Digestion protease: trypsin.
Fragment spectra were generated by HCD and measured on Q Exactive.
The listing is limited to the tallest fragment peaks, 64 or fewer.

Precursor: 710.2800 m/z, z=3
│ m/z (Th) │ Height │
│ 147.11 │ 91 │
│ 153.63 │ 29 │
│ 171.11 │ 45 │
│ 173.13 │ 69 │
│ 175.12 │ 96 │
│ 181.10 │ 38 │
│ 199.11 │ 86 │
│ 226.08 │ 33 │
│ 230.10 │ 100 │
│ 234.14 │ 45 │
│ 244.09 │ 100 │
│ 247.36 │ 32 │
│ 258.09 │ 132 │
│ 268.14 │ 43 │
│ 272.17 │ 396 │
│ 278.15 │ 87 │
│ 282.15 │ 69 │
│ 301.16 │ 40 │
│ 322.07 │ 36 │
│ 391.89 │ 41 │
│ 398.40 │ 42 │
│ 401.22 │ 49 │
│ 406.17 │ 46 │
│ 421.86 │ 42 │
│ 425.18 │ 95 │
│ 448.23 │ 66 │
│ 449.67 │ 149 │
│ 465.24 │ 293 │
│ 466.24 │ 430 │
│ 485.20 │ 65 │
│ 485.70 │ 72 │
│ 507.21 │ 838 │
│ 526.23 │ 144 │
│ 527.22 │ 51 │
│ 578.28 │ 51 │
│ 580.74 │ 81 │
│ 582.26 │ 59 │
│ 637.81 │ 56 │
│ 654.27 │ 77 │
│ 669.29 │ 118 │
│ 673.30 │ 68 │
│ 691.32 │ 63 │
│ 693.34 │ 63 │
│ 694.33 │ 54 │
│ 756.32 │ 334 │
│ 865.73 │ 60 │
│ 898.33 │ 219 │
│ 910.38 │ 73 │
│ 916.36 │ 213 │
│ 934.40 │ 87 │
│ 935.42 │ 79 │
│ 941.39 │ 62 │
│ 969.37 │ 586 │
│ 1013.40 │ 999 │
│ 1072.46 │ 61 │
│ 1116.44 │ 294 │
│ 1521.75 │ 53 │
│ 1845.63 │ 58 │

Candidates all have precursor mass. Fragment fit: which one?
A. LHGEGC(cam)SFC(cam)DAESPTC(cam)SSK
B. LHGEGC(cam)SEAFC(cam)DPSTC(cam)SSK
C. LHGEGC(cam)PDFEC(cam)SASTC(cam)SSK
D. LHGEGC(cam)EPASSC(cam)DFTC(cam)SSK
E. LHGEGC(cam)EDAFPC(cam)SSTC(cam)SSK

The answer is LHGEGC(cam)EDAFPC(cam)SSTC(cam)SSK, option E. Totals of matched b and y ions: 4 for A, 6 for B, 8 for C, 4 for D and 15 for E.

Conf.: probable, 90%
Peak assignments:
147.11	y1
226.08	int GEG-H2O
230.10	int PC(cam)-CO
234.14	y2
244.09	int GEG
258.09	int PC(cam)
449.67	b8++
485.20	b9++
485.70	b9++ isotope
507.21	y9++
580.74	y10++
582.26	y5
654.27	b6
669.29	y6
756.32	y7
898.33	b8
916.36	y8
969.37	b9
1013.40	y9
1116.44	b10